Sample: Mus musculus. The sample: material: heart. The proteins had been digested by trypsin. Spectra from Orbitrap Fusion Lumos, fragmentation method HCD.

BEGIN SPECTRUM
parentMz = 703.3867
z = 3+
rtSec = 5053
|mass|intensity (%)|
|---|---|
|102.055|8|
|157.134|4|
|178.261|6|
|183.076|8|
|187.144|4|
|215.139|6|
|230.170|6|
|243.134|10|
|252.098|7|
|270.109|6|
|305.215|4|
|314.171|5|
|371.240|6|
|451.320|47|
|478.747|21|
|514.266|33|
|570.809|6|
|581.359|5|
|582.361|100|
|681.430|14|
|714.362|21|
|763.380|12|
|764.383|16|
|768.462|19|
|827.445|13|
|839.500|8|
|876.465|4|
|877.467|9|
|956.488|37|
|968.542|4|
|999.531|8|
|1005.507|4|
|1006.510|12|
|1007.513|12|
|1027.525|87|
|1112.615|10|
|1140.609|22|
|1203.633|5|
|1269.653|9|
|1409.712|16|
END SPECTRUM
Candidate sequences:
- (ac)-SGVRAVRISIESAC(cam)EK(tmtpro) (0.90)
Mods: acetylation on the N-terminus, carbamidomethylation on C14 and a TMTpro tag on K16 | Molecular formula: C82[13C]7H155N25[15N]2O29S | Calculated monoisotopic mass: 2107.1380 Da | Bond coverage: 3 of 15 | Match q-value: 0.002 | Organism: Mus musculus | Order taken from the database: S1-R7, I8-S9, E11-K16
Ions assigned: a_1 at 102.06; y_6(2+) at 514.27; y_7(2+) at 570.81; b_7 at 768.46; y_6 at 1027.53; y_7 at 1140.61